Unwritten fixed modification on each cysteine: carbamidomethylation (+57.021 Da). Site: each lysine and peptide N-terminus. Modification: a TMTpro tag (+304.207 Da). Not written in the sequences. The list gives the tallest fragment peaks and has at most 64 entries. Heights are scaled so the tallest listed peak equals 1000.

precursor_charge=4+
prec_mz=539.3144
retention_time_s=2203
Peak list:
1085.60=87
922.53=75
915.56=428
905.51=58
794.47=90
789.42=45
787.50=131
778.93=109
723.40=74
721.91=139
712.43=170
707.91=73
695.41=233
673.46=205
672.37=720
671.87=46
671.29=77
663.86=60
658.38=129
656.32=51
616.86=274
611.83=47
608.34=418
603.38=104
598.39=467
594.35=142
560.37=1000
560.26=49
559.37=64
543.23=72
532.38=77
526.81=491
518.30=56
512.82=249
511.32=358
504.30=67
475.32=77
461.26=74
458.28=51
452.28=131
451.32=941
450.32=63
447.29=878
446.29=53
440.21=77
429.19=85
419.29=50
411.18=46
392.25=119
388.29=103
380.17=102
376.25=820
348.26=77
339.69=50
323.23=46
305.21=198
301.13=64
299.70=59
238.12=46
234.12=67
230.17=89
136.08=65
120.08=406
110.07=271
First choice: AALLNQHYQVNFK [0.99]
Modified residues: only the fixed ones | Precursor error: +2.0 ppm | Cleavages seen: 12 of 12 | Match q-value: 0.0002 | From protein: Bifunctional glutamate/proline--tRNA ligase (Eprs1, Q8CGC7) | Location: 217-229 | Organism: Mus musculus | Neutral mass: 2153.228 Da
Identified fragments:
451.32  y1
598.39  y2
299.70  y2 2+
712.43  y3
376.25  b1
447.29  b2
560.37  b3
673.46  b4
787.50  b5
915.56  b6
526.81  b7 2+
608.34  b8 2+
672.37  b9 2+
721.91  b10 2+
778.93  b11 2+
695.41  y3-NH3
794.47  y4-NH3
922.53  y5-NH3
1085.60  y6-NH3
611.83  y7-NH3 2+
789.42  y10-NH3 2+
518.30  b7-NH3 2+
663.86  b9-NH3 2+
348.26  a1
419.29  a2
532.38  a3
301.13  int(HY)
380.17  int(NQH)
429.19  int(QHY)
543.23  int(NQHY)
110.07  immonium H
120.08  immonium F
136.08  immonium Y
305.21  cleaved tag

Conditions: Derived from Mus musculus. Sample details: multiplex: pooled TMTpro-16plex channels of mixed experimental conditions. Digest: trypsin. The instrument was Orbitrap Eclipse, and the fragmentation method was HCD.